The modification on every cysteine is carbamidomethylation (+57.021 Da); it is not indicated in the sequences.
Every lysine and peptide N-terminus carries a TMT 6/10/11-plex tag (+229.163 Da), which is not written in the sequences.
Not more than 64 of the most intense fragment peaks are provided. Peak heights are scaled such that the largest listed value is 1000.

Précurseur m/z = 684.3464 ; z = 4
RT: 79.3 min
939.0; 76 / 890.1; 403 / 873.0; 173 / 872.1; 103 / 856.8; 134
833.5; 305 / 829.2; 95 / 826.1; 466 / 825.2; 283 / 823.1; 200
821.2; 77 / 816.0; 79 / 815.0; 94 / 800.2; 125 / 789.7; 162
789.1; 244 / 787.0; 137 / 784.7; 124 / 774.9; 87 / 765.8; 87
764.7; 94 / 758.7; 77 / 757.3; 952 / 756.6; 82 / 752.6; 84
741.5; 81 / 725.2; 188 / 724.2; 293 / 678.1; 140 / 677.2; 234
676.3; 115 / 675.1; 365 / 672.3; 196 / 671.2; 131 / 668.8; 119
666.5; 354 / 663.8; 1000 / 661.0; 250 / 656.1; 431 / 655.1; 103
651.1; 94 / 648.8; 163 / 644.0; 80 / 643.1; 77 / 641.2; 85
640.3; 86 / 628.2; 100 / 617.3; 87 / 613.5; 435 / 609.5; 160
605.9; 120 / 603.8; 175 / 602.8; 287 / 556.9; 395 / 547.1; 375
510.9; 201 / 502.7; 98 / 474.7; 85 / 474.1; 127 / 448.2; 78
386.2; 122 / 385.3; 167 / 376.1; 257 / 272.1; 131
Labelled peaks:
376.1: y1 +K
677.2: y11²⁺
758.7: y12²⁺ +Y
800.2: b6
764.7: b11²⁺
643.1: y4-NH3
Sequence: ALALDSCEEYFTTGSAEGNIK (very likely, 90%)
Chemical formula: C113[13C]8H190N26[15N]2O41S
Monoisotopic mass: 2733.3573 Da
Error: -0.3 ppm
Share of listed intensity explained: 7%
Cleavages seen: 5 of 20
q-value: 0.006
From protein: DmX-like protein 2 (Dmxl2, Q8BPN8)
Protein positions: 2943-2963

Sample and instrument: The specimen is from Mus musculus. The peptides result from digestion with trypsin. Fragmentation was carried out by CID. Fragment masses are of low resolution, good to about 0.5 m/z.